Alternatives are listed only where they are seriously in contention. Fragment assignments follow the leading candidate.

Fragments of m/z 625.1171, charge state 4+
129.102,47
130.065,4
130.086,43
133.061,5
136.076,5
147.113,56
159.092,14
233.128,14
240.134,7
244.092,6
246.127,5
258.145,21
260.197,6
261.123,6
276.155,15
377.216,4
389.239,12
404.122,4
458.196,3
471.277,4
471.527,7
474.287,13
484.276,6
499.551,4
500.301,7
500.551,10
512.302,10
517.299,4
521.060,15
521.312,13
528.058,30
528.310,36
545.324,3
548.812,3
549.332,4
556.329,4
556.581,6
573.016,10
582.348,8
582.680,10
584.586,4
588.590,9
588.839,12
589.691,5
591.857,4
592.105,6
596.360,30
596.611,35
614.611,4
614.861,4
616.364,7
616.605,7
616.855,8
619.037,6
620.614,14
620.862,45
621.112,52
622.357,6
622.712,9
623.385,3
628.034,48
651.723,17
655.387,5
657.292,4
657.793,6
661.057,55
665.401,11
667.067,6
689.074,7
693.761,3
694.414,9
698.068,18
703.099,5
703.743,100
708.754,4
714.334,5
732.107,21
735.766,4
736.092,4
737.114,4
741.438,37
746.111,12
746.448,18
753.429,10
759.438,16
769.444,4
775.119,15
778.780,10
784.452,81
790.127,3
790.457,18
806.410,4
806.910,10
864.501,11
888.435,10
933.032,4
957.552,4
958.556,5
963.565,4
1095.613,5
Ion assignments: 147.11 y1 +K | 276.16 y2 +E | 389.24 y3 +L | 517.30 y4 +Q | 616.36 y5 +V | 753.43 y6 +H | 377.22 y6^2 | 963.57 y8 +PI | 596.36 y20^4 | 244.09 b2 +DQ | 484.28 b8^2 | 474.29 b12^3 | 512.30 b13^3 +N | 582.35 b15^3 +PI | 628.03 b16^3 +H | 661.06 b17^3 +V | 703.74 b18^3 +Q | 741.44 b19^3 +L | 784.45 b20^3 +E | 129.10 y1-H2O | 130.09 y1-NH3 | 258.15 y2-H2O | 759.44 b13-NH3^2 | 864.50 b15-NH3^2 | 933.03 b16-NH3^2 | 620.61 precursor-H2O^4 | 620.86 precursor-NH3^4 | 582.68 b15^3 isotope | 596.61 y20^4 isotope | 621.11 precursor-NH3^4 isotope
Sequences that fit:
1. DQLRNLARAILRNPIHVQLEK, very strong, 99%
Mods: none
Calculated monoisotopic mass: 2496.4401 Da
Share of listed intensity explained: 59%
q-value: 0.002
From protein: Conserved oligomeric Golgi complex subunit 7 (LOC113492313, A0A7E5VBA7)
Observed mass: 2496.439 Da
Residues the ladder does not order: L3-R8, A9-R12, P14-I15

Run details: The sample originates from Trichoplusia ni. Experimental condition: strain: High Five cells; material: purified recombinant human UBR4/KCMF1/CALM1 complex with copurified insect proteins; extract: HisTrap affinity and size-exclusion purification. Enzyme: trypsin. Instrument: Orbitrap Exploris 480; fragmentation: HCD.